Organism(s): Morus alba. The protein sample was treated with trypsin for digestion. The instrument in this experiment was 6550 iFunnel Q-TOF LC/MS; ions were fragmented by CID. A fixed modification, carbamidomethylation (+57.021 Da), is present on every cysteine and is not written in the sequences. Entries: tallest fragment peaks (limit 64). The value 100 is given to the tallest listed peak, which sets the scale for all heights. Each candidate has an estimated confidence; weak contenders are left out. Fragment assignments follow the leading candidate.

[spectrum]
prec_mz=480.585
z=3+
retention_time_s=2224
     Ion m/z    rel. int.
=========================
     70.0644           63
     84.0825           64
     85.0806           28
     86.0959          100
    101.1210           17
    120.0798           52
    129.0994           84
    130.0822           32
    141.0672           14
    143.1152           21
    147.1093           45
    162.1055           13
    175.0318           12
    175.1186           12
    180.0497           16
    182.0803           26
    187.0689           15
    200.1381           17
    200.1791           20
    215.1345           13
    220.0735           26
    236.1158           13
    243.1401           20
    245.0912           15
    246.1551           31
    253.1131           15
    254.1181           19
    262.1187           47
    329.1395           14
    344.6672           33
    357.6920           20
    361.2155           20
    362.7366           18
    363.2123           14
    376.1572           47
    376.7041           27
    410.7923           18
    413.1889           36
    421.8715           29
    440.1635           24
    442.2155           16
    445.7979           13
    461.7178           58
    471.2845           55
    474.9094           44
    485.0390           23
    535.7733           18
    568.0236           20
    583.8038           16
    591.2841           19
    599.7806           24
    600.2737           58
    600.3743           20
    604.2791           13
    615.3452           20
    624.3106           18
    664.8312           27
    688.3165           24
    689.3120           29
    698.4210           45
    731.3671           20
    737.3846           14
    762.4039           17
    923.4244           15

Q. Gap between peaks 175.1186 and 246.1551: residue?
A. The step is 71.0365; alanine (A) has residue mass 71.0371 and matches it.

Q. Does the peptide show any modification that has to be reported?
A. No modifications to list.

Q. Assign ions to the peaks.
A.
y1	175.1186
y2	246.1551
y5	591.2841
y6	688.3165
y6^2	344.6672
y7^2	413.1889
y8^2	461.7178
y10^2	599.7806
b5	615.3452
b6^2	376.7041
b11-18^2	624.3106
precursor-17^3	474.9094
imm(P)	70.0644
imm(L/I)	86.0959
imm(F)	120.0798

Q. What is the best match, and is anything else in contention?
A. KIEFPHPSEEAR
Confidence in the match: 0.99

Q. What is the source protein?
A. 26S protease regulatory subunit 6A-A-like protein (L484_000857, W9RKL9, Morus notabilis), residues 93 to 104.

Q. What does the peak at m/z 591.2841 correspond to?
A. At m/z 591.2841 the ion is y5, which denotes the last 5 residues (SEEAR), charge 1+.

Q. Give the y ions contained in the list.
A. y1, y2, y5, y6, y7, y8 and y10.

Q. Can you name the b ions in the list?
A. b5 and b6.